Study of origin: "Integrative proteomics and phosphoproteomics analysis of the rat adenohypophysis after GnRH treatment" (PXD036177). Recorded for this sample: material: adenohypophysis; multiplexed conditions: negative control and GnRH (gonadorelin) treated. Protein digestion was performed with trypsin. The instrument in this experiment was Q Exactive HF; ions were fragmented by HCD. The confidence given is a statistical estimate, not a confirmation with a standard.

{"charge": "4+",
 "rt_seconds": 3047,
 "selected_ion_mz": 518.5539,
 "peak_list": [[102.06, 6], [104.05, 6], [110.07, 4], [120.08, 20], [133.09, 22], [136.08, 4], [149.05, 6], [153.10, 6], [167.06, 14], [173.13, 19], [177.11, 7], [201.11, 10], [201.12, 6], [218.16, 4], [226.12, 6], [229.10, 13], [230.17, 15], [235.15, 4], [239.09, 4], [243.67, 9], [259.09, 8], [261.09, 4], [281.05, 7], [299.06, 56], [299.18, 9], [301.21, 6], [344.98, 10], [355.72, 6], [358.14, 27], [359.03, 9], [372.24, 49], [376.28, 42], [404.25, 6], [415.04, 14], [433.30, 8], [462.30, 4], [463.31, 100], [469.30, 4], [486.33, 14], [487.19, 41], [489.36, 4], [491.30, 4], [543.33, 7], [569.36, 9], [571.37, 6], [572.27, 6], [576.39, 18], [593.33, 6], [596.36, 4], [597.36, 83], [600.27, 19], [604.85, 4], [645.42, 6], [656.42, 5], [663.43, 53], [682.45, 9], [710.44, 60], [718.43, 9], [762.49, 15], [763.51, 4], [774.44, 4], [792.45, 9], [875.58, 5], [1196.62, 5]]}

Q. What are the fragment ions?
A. 102.06 is Imm-E; 104.05 is Imm-M; 173.13 is int(SL-CO); 201.11 is int(PM-CO); 201.12 is int(SL); 226.12 is int(PQ); 229.10 is int(PM); 230.17 is whole tag; 259.09 is int(EE); 261.09 is int(ME); 301.21 is b1; 358.14 is int(PME); 372.24 is b2; 376.28 is y1; 463.31 is y2; 469.30 is b3; 487.19 is int(PMEE); 569.36 is a4; 576.39 is y3; 597.36 is b4; 600.27 is int(PMEEL); 645.42 is y4-H2O; 663.43 is y4; 682.45 is a5; 710.44 is b5; 762.49 is y5; 875.58 is y6; 1196.62 is b9

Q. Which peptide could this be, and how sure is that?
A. [TMT6plex]-AAPQLPMEELVSLSK[TMT6plex] 99%

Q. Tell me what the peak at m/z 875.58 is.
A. Ion: y6. m/z: 875.58. Corresponds to the last 6 residues (LVSLSK), charge 1+.

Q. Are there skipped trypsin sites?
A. No site was missed.

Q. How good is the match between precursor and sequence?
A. Calculation gives m/z 518.5523, hence an error of +3.1 ppm.

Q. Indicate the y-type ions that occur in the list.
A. y1, y2, y3, y4, y5 and y6.